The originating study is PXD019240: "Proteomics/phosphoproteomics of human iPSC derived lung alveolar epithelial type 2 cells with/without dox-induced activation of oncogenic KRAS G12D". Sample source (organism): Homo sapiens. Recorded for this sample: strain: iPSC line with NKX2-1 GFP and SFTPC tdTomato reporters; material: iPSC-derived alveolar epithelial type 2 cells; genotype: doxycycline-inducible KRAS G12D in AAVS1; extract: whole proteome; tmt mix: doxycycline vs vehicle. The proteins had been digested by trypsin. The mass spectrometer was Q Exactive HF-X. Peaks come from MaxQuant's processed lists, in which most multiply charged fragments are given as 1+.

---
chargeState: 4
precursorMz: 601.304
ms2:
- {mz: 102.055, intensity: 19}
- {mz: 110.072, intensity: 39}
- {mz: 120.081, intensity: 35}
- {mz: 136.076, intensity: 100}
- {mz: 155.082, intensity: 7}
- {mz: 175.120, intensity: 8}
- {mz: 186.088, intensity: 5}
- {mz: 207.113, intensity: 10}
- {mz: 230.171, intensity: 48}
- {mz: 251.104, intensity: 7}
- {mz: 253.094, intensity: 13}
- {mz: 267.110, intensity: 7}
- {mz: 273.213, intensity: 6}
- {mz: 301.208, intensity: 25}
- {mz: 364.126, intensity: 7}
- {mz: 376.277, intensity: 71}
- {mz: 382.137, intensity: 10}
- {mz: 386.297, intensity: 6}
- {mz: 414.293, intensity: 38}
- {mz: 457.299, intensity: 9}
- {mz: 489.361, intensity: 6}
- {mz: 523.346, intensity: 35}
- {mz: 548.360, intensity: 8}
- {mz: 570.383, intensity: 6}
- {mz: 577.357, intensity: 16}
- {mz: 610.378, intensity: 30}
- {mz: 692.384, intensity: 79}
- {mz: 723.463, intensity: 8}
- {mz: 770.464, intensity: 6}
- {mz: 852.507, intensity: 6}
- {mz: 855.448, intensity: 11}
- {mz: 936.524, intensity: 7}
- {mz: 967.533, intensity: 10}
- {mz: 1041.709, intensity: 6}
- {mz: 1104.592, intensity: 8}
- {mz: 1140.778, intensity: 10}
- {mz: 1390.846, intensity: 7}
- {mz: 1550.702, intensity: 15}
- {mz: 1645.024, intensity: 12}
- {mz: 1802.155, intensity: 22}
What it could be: {"[TMT6plex]-ALYDYEGQEHDELSFK[TMT6plex]": "almost certain, 99%"}
Molecular formula: C103[13C]8H162N22[15N]2O35
Calculated mass: 2401.1844 Da
Cleavages seen: 12 of 15
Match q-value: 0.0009
Organism: Homo sapiens
Residues the ladder does not order: E6-E9
Fragment annotation: 102.055 Imm-E, 110.072 Imm-H, 120.081 Imm-F, 136.076 Imm-Y, 186.088 internal-GQ, 230.171 cleaved tag, 253.094 internal-HD, 267.110 internal-EH, 273.213 a(1), 301.208 b(1), 364.126 internal-EHD-H2O, 376.277 y(1), 382.137 internal-EHD, 386.297 a(2), 414.293 b(2), 523.346 y(2), 577.357 b(3), 610.378 y(3), 692.384 b(4), 723.463 y(4), 852.507 y(5), 855.448 b(5), 967.533 y(6), 1104.592 y(7), 1550.702 b(11)